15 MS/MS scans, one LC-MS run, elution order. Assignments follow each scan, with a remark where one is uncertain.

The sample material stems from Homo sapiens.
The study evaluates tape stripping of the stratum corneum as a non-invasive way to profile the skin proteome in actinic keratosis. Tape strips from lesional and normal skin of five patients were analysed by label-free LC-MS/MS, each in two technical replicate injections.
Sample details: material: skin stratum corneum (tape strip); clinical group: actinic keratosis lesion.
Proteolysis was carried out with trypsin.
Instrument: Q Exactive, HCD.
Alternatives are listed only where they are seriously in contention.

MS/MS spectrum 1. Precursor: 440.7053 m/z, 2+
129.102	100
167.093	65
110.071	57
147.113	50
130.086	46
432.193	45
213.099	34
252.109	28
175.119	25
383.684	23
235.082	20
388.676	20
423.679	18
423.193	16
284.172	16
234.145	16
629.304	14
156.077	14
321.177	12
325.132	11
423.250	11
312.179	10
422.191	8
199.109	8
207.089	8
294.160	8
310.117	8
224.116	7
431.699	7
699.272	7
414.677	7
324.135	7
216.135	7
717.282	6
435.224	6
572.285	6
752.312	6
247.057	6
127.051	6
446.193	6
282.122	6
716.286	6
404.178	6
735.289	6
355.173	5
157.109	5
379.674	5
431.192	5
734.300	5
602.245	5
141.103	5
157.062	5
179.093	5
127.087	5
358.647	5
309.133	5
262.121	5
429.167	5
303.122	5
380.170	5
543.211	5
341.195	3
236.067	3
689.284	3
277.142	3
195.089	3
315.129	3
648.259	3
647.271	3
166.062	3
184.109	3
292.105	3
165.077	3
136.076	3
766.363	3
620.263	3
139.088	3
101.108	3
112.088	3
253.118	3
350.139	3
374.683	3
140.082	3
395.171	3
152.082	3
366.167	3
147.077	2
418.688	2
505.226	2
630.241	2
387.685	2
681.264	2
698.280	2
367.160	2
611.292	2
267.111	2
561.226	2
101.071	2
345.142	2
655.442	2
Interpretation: NHH[Carbamidomethyl]NSSK
ID confidence: 75%
Alternative assignments: something else [25%]
Interpreted peaks: y1+ (147.11) | y2+ (234.15) | y3+ (321.18) | y4+ (435.22) | y5+ (629.30) | y6+ (766.36) | y6++ (383.68) | b2+ (252.11) | b3+ (446.19) | b5+ (647.27) | b5++ (324.14) | b6+ (734.30) | y1-H2O+ (129.10) | y1-NH3+ (130.09) | y2-H2O+ (216.14) | y5-H2O+ (611.29) | y6-H2O++ (374.68) | b2-NH3+ (235.08) | b3-NH3+ (429.17) | b4-NH3+ (543.21) | b5-NH3+ (630.24) | b5-H2O++ (315.13) | b6-H2O+ (716.29) | b6-NH3+ (717.28) | b6-H2O++ (358.65) | a2+ (224.12) | prec-H2O++ (431.70) | prec-NH3++ (432.19) | int H[Carbamidomethyl]N (309.13) | Imm-K (101.11) | Imm-H (110.07)

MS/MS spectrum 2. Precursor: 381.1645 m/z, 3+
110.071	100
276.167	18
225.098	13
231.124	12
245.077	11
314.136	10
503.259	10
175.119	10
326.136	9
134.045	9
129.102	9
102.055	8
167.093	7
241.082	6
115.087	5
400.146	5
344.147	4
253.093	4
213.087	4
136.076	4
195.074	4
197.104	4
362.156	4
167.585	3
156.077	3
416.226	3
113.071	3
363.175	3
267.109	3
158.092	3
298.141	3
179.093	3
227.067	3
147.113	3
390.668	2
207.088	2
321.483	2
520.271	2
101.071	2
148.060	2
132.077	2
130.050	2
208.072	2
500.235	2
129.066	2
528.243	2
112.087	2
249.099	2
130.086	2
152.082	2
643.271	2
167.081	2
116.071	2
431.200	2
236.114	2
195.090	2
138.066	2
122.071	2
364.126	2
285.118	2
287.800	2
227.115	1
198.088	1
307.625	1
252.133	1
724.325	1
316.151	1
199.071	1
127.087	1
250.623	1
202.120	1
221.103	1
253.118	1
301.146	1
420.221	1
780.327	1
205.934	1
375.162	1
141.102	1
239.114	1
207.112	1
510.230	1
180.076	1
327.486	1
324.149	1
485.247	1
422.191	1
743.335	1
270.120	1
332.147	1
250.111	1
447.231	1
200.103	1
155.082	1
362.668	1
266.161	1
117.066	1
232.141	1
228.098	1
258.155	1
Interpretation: HSHHDKHED
ID confidence: 99%
Interpreted peaks: y1+ (134.05) | y3+ (400.15) | y4+ (528.24) | y5+ (643.27) | y6+ (780.33) | y6++ (390.67) | b2+ (225.10) | b3+ (362.16) | b4++ (250.11) | b5++ (307.63) | y2-H2O+ (245.08) | y4-H2O+ (510.23) | b2-H2O+ (207.09) | b3-H2O+ (344.15) | b6-H2O+ (724.33) | b6-H2O++ (362.67) | b7-H2O++ (431.20) | a2+ (197.10) | prec-H2O+++ (375.16) | int HE-CO (239.11) | int HE-H2O (249.10) | int HD (253.09) | int KH (266.16) | int HE (267.11) | Imm-E (102.06) | Imm-H (110.07)

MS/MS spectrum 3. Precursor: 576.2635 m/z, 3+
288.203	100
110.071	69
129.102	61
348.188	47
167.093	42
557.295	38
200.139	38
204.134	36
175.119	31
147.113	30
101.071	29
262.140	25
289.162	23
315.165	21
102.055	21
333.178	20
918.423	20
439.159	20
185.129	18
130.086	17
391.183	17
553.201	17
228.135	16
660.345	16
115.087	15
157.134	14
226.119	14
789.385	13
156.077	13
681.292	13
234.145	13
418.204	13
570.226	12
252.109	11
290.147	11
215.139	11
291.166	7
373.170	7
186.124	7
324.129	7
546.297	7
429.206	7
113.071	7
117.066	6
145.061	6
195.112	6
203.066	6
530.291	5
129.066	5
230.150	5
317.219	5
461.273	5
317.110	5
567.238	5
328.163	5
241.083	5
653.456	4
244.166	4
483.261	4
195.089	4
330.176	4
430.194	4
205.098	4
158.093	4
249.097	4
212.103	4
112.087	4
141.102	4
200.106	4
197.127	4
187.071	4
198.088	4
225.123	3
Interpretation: [Carbamidomethyl]-HEDNKQEENKENR
ID confidence: 50%
Alternative assignments: H[Carbamidomethyl]EDNKQEENKENR [35%]; something else [15%]
Positional isomers that this scan does not fully resolve.
Interpreted peaks (first sequence): y1+ (175.12) | y2+ (289.16) | y3+ (418.20) | y4+ (546.30) | y5+ (660.35) | y6+ (789.39) | y7+ (918.42) | b1+ (195.09) | b2+ (324.13) | b3+ (439.16) | b4+ (553.20) | b5+ (681.29) | y1-NH3+ (158.09) | a1+ (167.09) | Imm-Q (101.07) | Imm-E (102.06) | Imm-H (110.07) | Imm-R-NH3 (112.09)

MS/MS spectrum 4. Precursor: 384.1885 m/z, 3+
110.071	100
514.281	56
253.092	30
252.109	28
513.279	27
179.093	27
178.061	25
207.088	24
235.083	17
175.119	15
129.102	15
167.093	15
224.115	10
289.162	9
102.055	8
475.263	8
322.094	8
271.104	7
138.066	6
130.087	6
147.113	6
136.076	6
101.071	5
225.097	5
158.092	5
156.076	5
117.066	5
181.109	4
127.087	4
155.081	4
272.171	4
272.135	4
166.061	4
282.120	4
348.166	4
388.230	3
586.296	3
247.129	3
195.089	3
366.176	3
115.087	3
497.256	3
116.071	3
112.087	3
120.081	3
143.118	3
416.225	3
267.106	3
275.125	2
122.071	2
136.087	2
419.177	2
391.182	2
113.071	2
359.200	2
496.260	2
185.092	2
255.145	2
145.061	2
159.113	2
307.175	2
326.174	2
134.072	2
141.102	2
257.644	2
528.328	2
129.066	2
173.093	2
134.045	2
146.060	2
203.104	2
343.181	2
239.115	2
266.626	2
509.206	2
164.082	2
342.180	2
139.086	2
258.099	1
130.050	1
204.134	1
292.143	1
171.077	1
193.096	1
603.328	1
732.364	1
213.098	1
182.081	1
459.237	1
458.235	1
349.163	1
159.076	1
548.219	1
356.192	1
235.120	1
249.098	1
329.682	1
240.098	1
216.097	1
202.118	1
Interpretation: GSHHEQSVNR
ID confidence: 90%
Interpreted peaks: y1+ (175.12) | y2+ (289.16) | y3+ (388.23) | y4+ (475.26) | y5+ (603.33) | y6+ (732.36) | b2+ (145.06) | b3+ (282.12) | b4+ (419.18) | b5+ (548.22) | y1-NH3+ (158.09) | y2-NH3+ (272.14) | y4-NH3+ (458.24) | y5-NH3+ (586.30) | a2+ (117.07) | a4+ (391.18) | Imm-Q (101.07) | Imm-E (102.06) | Imm-H (110.07) | Imm-R-NH3 (112.09)

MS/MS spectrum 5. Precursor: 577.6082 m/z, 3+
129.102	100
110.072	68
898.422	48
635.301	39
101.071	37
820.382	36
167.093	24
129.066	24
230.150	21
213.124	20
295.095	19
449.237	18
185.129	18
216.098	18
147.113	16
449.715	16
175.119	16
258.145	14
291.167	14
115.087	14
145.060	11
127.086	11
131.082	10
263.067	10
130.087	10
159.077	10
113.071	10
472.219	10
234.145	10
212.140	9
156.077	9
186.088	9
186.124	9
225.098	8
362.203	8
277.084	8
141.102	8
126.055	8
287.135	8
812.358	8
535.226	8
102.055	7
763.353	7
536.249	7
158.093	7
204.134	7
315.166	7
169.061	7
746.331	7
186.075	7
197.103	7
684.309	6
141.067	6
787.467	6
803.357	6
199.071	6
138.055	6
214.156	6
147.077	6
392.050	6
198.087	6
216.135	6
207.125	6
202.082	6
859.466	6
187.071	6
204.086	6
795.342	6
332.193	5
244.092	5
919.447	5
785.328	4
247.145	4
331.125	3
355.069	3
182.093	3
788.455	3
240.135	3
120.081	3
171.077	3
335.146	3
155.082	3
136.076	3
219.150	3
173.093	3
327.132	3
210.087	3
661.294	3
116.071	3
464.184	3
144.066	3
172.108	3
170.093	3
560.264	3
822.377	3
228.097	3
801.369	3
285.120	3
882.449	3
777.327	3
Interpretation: AGSSRHSQ[Deamidated]VGQGESAGSK
ID confidence: 90%
Interpreted peaks: y1+ (147.11) | y2+ (234.15) | y3+ (291.17) | y4+ (362.20) | y5+ (449.24) | y7+ (635.30) | y8+ (763.35) | y9+ (820.38) | y10+ (919.45) | b2+ (129.07) | b3+ (216.10) | b8+ (812.36) | y1-H2O+ (129.10) | y1-NH3+ (130.09) | y2-H2O+ (216.14) | y4-NH3++ (173.09) | y6-H2O+ (560.26) | y8-NH3+ (746.33) | y9-NH3+ (803.36) | b3-H2O+ (198.09) | b4-H2O+ (285.12) | b8-NH3+ (795.34) | a2+ (101.07) | Imm-E (102.06) | Imm-H (110.07)

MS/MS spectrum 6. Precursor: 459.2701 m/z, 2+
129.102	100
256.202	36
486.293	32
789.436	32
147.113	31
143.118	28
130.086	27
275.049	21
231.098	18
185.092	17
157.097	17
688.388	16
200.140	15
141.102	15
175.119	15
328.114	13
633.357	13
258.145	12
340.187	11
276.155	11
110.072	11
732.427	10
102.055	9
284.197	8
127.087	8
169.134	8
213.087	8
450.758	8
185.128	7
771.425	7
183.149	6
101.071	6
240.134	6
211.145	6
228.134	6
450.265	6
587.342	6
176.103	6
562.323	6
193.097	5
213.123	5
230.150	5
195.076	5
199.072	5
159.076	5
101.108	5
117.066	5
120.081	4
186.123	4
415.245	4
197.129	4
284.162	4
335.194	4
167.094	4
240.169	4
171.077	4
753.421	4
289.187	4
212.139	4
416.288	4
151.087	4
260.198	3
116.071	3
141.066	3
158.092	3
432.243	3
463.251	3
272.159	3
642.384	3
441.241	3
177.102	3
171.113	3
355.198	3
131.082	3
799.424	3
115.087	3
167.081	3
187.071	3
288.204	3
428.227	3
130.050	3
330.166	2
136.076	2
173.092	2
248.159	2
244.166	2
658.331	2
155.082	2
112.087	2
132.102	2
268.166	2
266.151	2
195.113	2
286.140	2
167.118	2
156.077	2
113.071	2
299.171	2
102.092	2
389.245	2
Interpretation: KTTTPLEK
ID confidence: 99%
Interpreted peaks: y1+ (147.11) | y2+ (276.16) | y4+ (486.29) | y5+ (587.34) | y6+ (688.39) | y7+ (789.44) | b2+ (230.15) | b4+ (432.24) | b6+ (642.38) | b7+ (771.43) | y1-H2O+ (129.10) | y1-NH3+ (130.09) | y2-H2O+ (258.15) | b2-H2O+ (212.14) | b2-NH3+ (213.12) | b7-H2O+ (753.42) | a1+ (101.11) | prec-H2O++ (450.27) | prec-NH3++ (450.76) | int PLE (340.19) | Imm-E (102.06)

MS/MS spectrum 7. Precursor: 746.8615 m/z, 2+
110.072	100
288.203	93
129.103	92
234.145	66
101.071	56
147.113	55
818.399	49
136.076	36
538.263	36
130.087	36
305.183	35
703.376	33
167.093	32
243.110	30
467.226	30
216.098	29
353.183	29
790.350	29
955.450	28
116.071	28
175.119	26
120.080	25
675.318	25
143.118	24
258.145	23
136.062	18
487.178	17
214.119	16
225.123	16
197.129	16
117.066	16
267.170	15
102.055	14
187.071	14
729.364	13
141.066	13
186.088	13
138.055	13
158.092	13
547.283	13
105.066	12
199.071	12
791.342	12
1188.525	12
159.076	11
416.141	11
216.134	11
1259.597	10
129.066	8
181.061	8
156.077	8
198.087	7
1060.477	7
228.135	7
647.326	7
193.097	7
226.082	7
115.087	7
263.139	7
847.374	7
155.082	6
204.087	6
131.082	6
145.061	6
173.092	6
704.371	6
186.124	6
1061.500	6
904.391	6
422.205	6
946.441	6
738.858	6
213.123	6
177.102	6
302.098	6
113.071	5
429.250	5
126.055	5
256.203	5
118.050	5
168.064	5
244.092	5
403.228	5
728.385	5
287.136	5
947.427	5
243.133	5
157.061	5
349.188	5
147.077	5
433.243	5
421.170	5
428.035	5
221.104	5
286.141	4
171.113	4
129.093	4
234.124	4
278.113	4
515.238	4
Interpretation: ELQNAHN[Ammonia-loss]GVNQASK
ID confidence: 75%
Alternative assignments: something else [25%]
Interpreted peaks: y1+ (147.11) | y2+ (234.15) | y3+ (305.18) | y4+ (433.24) | y5+ (547.28) | y7+ (703.38) | b2+ (243.13) | b7+ (790.35) | b8+ (847.37) | b9+ (946.44) | b10+ (1060.48) | b11+ (1188.53) | b12+ (1259.60) | y1-H2O+ (129.10) | y1-NH3+ (130.09) | y2-H2O+ (216.13) | b2-H2O+ (225.12) | b3-H2O+ (353.18) | b4-H2O+ (467.23) | b5-H2O+ (538.26) | b6-H2O+ (675.32) | a1+ (102.06) | int QAS (287.14) | Imm-Q (101.07) | Imm-H (110.07)

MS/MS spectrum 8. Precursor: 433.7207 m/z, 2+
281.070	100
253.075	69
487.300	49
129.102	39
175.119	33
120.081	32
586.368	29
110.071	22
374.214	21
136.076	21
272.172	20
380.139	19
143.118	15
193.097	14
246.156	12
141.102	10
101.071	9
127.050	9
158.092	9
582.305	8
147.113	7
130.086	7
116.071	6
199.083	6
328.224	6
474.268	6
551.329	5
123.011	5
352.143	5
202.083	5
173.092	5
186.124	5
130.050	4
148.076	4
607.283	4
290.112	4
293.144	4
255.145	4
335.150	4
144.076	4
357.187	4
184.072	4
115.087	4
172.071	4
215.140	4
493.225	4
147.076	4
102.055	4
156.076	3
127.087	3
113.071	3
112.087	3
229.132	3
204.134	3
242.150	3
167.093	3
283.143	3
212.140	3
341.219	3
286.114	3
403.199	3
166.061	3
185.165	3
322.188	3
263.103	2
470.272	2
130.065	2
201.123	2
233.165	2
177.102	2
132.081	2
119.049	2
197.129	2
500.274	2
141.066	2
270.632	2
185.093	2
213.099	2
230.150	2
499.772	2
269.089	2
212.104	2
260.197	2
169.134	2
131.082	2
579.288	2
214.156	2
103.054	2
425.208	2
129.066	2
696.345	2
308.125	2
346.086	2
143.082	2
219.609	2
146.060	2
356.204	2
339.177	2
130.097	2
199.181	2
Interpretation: C[Pyro-carbamidomethyl]HVLQAR
ID confidence: 65%
Alternative assignments: something else [35%]
Interpreted peaks: y1+ (175.12) | y2+ (246.16) | y3+ (374.21) | y4+ (487.30) | y5+ (586.37) | b2+ (281.07) | b3+ (380.14) | b4+ (493.23) | y1-NH3+ (158.09) | y2-NH3+ (229.13) | y3-H2O+ (356.20) | y3-NH3+ (357.19) | y4-NH3+ (470.27) | a2+ (253.08) | a3+ (352.14) | prec-NH3++ (425.21) | int LQ-CO (214.16) | int LQ (242.15) | int VLQ (341.22) | Imm-Q (101.07) | Imm-H (110.07) | Imm-R-NH3 (112.09)

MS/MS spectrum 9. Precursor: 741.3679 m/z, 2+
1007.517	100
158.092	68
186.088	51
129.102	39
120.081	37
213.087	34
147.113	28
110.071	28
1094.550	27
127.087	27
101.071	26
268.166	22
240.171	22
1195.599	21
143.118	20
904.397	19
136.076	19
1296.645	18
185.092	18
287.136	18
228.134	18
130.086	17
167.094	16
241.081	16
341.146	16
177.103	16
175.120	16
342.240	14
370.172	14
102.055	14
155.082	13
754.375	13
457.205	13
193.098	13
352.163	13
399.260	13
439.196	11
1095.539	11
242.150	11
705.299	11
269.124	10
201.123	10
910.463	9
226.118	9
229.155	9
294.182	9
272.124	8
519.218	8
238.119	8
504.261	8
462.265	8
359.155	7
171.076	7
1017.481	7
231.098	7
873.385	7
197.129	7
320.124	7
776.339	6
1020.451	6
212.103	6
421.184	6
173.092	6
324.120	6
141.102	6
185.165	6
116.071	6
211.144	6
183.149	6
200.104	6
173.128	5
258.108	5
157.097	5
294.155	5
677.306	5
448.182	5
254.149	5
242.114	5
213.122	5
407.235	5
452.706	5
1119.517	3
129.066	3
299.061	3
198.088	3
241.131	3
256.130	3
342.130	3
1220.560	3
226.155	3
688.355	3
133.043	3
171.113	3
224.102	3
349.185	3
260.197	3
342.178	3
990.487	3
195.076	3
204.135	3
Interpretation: [Carbamidomethyl]-GATTSPGVYELSSR
ID confidence: 70%
Alternative assignments: something else [30%]
Interpreted peaks: y1+ (175.12) | y3+ (349.19) | y4+ (462.27) | y6+ (754.38) | y8+ (910.46) | y9+ (1007.52) | y9++ (504.26) | y10+ (1094.55) | y11+ (1195.60) | y12+ (1296.65) | b2+ (186.09) | b3+ (287.14) | y9-NH3+ (990.49) | b3-H2O+ (269.12) | b4-H2O+ (370.17) | b5-H2O+ (457.21) | a2+ (158.09) | int SPG-H2O (224.10) | int SPG (242.11) | int PGV (254.15) | Imm-E (102.06) | Imm-Y (136.08)

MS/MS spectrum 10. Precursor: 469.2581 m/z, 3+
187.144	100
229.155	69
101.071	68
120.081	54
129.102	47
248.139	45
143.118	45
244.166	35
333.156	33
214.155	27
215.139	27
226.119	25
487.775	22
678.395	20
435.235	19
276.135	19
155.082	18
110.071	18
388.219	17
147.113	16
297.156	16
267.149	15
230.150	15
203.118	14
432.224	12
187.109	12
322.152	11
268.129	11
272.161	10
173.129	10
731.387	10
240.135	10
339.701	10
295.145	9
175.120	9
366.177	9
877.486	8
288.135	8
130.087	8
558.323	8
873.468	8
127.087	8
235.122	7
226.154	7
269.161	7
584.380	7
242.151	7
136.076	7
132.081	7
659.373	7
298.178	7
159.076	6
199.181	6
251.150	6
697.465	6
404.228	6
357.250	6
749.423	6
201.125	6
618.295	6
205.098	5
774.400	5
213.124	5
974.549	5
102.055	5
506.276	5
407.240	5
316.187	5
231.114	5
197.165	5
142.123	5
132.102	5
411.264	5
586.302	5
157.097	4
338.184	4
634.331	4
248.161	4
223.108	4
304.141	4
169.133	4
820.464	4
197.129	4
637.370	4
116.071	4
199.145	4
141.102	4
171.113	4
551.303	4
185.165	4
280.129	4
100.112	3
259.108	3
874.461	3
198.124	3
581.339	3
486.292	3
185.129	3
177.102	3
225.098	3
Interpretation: [Carbamidomethyl]-AFGVPGAAPSHLPK
ID confidence: 65%
Alternative assignments: something else [35%]
Interpreted peaks: y1+ (147.11) | y2+ (244.17) | y3+ (357.25) | y5+ (581.34) | y6+ (678.40) | y6++ (339.70) | y8+ (820.46) | y9+ (877.49) | y10+ (974.55) | y10++ (487.78) | b2+ (276.14) | b3+ (333.16) | b4+ (432.22) | b6+ (586.30) | y1-H2O+ (129.10) | y1-NH3+ (130.09) | y2-H2O+ (226.15) | a1+ (101.07) | a2+ (248.14) | a4+ (404.23) | int PGA (226.12) | int AAP (240.14) | int PGAA (297.16) | int PSH-H2O (304.14) | int PSH (322.15) | int SHL (338.18) | int PSHL (435.24) | Imm-H (110.07) | Imm-F (120.08)

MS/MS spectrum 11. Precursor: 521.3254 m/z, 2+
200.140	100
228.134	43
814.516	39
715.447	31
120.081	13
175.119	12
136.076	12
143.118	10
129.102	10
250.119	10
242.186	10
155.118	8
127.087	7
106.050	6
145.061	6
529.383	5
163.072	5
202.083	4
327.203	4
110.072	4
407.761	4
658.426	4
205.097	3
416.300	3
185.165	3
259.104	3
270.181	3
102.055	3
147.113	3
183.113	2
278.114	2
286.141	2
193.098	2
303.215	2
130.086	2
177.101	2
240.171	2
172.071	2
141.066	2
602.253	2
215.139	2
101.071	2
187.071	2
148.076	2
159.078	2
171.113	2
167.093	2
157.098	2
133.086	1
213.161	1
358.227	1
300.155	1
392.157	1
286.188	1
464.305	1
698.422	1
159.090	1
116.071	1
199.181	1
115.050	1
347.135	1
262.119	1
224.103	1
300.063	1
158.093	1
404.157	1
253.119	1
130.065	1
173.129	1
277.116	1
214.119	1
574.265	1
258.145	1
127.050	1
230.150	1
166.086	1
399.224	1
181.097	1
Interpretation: [Carbamidomethyl]-GLVGEIIKR
ID confidence: 85%
Alternative assignments: something else [15%]
Interpreted peaks: y1+ (175.12) | y2+ (303.22) | y3+ (416.30) | y4+ (529.38) | y5+ (658.43) | y6+ (715.45) | y6++ (358.23) | y7+ (814.52) | y7++ (407.76) | y8++ (464.31) | b1+ (115.05) | b2+ (228.13) | b3+ (327.20) | y1-NH3+ (158.09) | y2-NH3+ (286.19) | y6-NH3+ (698.42) | a2+ (200.14) | int VG-CO (129.10) | int VG (157.10) | int GE-CO (159.08) | int LV-CO (185.17) | int GE (187.07) | int LV (213.16) | int IK (242.19) | int LVG (270.18) | int VGE (286.14) | int GEI (300.16) | int LVGE (399.22) | Imm-E (102.06)

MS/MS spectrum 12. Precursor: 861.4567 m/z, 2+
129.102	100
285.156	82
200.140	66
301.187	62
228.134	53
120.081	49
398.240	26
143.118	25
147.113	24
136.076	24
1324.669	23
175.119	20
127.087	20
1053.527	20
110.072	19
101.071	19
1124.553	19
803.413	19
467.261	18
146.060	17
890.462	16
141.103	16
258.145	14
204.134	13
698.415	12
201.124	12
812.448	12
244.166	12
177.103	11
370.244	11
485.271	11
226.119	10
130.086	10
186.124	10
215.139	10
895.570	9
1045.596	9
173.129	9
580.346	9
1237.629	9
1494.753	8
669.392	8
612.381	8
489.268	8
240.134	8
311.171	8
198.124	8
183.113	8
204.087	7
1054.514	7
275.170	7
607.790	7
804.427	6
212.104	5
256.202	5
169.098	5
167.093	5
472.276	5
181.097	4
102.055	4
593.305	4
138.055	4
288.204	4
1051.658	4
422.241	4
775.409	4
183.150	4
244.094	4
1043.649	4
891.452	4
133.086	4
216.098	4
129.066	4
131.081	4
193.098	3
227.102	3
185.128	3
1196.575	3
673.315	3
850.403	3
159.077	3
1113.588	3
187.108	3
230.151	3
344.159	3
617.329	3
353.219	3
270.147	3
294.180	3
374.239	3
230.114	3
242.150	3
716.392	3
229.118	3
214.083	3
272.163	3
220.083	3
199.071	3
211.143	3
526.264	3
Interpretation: [Carbamidomethyl]-VAGISLAYSSVQDVQK
ID confidence: 75%
Alternative assignments: something else [25%]
Interpreted peaks: y1+ (147.11) | y2+ (275.17) | y3+ (374.24) | y4+ (489.27) | y5+ (617.33) | y6+ (716.39) | y7+ (803.41) | y8+ (890.46) | y9+ (1053.53) | y10+ (1124.55) | y11+ (1237.63) | y12+ (1324.67) | y14+ (1494.75) | b2+ (228.13) | b3+ (285.16) | b4+ (398.24) | b5+ (485.27) | b7+ (669.39) | y1-NH3+ (130.09) | y2-NH3+ (258.15) | b5-H2O+ (467.26) | b6-H2O+ (580.35) | a1+ (129.10) | a2+ (200.14) | a4+ (370.24) | int AG (129.07) | int SV-H2O (169.10) | int IS-CO (173.13) | int IS-H2O (183.11) | int LA (185.13) | int SV (187.11) | int IS (201.12) | int QD-CO (216.10) | int AGI (242.15) | int QD (244.09) | Imm-Q (101.07) | Imm-Y (136.08)

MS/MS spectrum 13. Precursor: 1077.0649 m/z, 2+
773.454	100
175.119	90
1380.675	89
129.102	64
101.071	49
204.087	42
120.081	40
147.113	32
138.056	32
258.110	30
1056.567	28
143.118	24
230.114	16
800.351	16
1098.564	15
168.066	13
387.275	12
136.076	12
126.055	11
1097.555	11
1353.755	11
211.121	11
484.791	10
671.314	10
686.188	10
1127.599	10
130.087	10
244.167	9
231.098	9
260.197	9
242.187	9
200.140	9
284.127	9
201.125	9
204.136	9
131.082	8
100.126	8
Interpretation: [Carbamidomethyl]-AREQEELLAPADGTVELVR
ID confidence: 30%
Alternative assignments: something else [70%]
Interpreted peaks: y1+ (175.12) | y3+ (387.28) | y7+ (773.45) | y10+ (1056.57) | y11+ (1127.60) | y13+ (1353.76) | b5+ (671.31) | b6+ (800.35) | b9+ (1097.56) | b12+ (1380.68) | a1+ (101.07) | int TV (201.13) | int EQ-CO (230.11) | int EQ (258.11) | b9+ 13C (1098.56)

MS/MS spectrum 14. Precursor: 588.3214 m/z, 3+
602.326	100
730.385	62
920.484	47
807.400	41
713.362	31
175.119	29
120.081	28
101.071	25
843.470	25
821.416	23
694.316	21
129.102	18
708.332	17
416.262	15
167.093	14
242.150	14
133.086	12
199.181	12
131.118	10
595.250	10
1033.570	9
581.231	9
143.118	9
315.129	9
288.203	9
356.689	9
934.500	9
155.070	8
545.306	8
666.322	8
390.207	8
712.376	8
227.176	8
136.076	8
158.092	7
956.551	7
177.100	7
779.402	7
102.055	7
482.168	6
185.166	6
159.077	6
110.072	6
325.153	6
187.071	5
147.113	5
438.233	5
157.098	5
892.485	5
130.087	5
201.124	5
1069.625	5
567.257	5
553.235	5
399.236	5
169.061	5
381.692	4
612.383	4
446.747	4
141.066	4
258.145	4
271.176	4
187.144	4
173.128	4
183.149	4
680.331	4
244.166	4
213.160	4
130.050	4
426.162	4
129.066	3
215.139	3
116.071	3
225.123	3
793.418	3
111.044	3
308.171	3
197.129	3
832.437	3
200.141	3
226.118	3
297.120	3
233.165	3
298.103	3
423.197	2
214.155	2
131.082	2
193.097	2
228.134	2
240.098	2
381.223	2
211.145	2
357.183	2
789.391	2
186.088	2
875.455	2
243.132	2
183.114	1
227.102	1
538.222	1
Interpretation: [Carbamidomethyl]-VGDDHLLLLQGEQLR
ID confidence: 35%
Alternative assignments: VGDDH[Carbamidomethyl]LLLLQGEQLR [25%]; VGDD[Carbamidomethyl]HLLLLQGEQLR [5%]; VGD[Carbamidomethyl]DHLLLLQGEQLR [5%]; something else [30%]
Positional isomers that this scan does not fully resolve.
Interpreted peaks (first sequence): y1+ (175.12) | y2+ (288.20) | y3+ (416.26) | y4+ (545.31) | y5+ (602.33) | y6+ (730.39) | y7+ (843.47) | y8+ (956.55) | b1+ (157.10) | b5+ (581.23) | b6+ (694.32) | b7+ (807.40) | b8+ (920.48) | b9+ (1033.57) | y1-NH3+ (158.09) | y2-NH3+ (271.18) | y3-NH3+ (399.24) | y6-H2O+ (712.38) | y6-NH3+ (713.36) | y6-H2O++ (356.69) | y6-NH3++ (357.18) | b4-H2O+ (426.16) | b7-H2O+ (789.39) | a1+ (129.10) | a5+ (553.24) | a6+ (666.32) | a7+ (779.40) | a8+ (892.49) | int GE-CO (159.08) | int GE-H2O (169.06) | int QG (186.09) | int GE (187.07) | int LL-CO (199.18) | int LQ-CO (214.16) | int LL (227.18) | int LQ (242.15) | int QGE-H2O (297.12) | int QGE (315.13) | Imm-Q (101.07) | Imm-E (102.06) | Imm-H (110.07)

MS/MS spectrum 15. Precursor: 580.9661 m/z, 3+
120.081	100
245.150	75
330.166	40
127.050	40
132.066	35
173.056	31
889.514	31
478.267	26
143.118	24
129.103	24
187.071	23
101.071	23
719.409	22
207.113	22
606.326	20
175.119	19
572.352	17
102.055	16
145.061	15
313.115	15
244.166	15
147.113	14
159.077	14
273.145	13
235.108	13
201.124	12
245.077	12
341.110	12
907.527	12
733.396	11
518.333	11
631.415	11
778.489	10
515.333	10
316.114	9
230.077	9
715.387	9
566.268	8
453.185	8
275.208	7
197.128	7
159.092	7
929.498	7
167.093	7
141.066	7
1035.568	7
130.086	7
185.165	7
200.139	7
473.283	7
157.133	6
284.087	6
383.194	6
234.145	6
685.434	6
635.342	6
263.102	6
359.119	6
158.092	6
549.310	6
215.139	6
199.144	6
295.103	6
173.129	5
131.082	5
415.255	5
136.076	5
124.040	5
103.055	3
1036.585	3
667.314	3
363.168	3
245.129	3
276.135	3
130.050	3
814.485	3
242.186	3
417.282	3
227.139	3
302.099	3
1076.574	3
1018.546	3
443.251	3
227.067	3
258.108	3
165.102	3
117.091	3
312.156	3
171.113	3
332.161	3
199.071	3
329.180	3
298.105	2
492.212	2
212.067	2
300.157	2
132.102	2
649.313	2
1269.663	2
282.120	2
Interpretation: GDGEISFQEFLTAAKK
ID confidence: 99%
Interpreted peaks: y1+ (147.11) | y2+ (275.21) | y4+ (417.28) | y5+ (518.33) | y6+ (631.42) | y7+ (778.49) | y8+ (907.53) | y9+ (1035.57) | y11+ (1269.66) | y11++ (635.34) | b2+ (173.06) | b3+ (230.08) | b4+ (359.12) | y1-H2O+ (129.10) | y1-NH3+ (130.09) | y8-H2O+ (889.51) | y9-NH3+ (1018.55) | b3-H2O+ (212.07) | b4-H2O+ (341.11) | a2+ (145.06) | int DGE-H2O (284.09) | int GEI (300.16) | int DGE (302.10) | int EIS-H2O (312.16) | int EIS (330.17) | int SFQ (363.17) | int SFQE (492.21) | Imm-Q (101.07) | Imm-E (102.06) | Imm-F (120.08)